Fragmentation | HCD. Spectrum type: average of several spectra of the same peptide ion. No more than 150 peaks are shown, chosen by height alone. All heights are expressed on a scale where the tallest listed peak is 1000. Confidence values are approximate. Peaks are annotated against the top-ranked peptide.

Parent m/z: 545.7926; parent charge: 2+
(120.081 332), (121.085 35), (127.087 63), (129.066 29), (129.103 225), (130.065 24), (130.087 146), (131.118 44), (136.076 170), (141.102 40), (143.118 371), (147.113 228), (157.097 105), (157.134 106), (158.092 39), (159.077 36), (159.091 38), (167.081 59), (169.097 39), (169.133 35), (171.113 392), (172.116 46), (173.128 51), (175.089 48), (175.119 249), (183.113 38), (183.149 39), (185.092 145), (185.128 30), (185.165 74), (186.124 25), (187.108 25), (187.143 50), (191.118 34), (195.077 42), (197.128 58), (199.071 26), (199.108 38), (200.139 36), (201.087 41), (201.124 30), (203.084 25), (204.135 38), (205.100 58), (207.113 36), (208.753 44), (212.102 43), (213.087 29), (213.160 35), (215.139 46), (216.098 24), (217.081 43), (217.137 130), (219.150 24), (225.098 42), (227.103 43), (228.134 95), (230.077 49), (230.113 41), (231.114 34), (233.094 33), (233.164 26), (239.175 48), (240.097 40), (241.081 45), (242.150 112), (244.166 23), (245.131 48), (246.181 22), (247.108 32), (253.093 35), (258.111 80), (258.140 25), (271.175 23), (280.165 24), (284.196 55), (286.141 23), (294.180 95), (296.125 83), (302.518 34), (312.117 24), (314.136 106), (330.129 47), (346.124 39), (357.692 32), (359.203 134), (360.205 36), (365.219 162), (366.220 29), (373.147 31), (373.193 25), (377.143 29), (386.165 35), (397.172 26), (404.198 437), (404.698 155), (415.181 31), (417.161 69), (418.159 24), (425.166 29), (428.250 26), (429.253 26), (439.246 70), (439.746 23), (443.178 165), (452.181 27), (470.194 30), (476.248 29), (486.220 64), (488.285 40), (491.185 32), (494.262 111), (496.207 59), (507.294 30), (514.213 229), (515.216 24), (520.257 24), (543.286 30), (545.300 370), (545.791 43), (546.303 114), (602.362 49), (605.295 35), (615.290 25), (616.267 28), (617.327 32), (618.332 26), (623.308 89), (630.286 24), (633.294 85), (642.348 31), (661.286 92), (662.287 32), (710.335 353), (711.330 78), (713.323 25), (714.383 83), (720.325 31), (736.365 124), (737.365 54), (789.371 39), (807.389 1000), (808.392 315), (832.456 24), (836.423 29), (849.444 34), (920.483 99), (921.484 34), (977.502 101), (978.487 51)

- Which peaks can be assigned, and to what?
  147.113 = y(1) | 294.180 = y(2) | 365.219 = y(3) | 494.262 = y(4) | 623.308 = y(5) | 710.335 = y(6) | 807.389 = y(7) | 404.198 = y(7)^2 | 977.502 = y(9) | 171.113 = b(2) | 284.196 = b(3) | 129.103 = y(1)-18 | 130.087 = y(1)-17 | 476.248 = y(4)-18 | 605.295 = y(5)-18 | 789.371 = y(7)-18 | 143.118 = a(2) | 545.791 = p^2 | 157.097 = internal PS-28 | 167.081 = internal PS-18 | 185.092 = internal PS | 199.071 = internal SE-18 | 201.087 = internal EA | 217.081 = internal SE | 296.125 = internal PSE-18 | 312.117 = internal EEA-18 | 314.136 = internal PSE | 330.129 = internal EEA | 346.124 = internal SEE | 417.161 = internal SEEA | 443.178 = internal PSEE | 514.213 = internal PSEEA | 661.286 = internal PSEEAF | 120.081 = immonium F | 121.085 = immonium F isotope | 172.116 = b(2) isotope | 366.220 = y(3) isotope | 404.698 = y(7)^2 isotope | 418.159 = internal SEEA isotope | 515.216 = internal PSEEA isotope | 662.287 = internal PSEEAF isotope | 711.330 = y(6) isotope | 808.392 = y(7) isotope

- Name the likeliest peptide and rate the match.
  LGLPSEEAFK - 99%